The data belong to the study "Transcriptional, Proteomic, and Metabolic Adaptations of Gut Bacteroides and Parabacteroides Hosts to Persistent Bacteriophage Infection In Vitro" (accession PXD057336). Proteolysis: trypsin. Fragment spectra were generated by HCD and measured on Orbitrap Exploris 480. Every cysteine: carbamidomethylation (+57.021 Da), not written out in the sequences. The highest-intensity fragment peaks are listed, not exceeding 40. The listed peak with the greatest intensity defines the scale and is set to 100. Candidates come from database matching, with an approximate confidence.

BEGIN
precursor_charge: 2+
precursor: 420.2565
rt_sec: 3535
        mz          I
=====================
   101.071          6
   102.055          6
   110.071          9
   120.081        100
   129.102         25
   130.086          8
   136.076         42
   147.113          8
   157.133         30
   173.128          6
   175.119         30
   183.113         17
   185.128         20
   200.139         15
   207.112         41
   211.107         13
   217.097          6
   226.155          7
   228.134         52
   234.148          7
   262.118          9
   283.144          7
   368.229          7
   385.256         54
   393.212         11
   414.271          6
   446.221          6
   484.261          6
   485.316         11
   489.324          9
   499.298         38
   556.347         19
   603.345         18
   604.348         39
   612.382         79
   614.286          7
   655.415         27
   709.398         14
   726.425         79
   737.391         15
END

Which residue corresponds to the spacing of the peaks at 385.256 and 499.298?
The gap amounts to 114.042; the matching residue is asparagine (N) at residue mass 114.043.

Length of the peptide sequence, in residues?
Length: 7 residues.

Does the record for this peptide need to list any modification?
Nope.

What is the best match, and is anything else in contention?
INLNPLR
Confidence: 99%
Alternative assignments: none

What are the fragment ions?
| m/z | ion |
|---|---|
| 726.425 | y6 |
| 612.382 | y5 |
| 385.256 | y3 |
| 228.134 | b2 |
| 499.298 | y4 |
| 175.119 | y1 |
| 200.139 | a2 |
| 709.398 | y6-17 |
| 211.107 | b2-17 |
| 368.229 | y3-17 |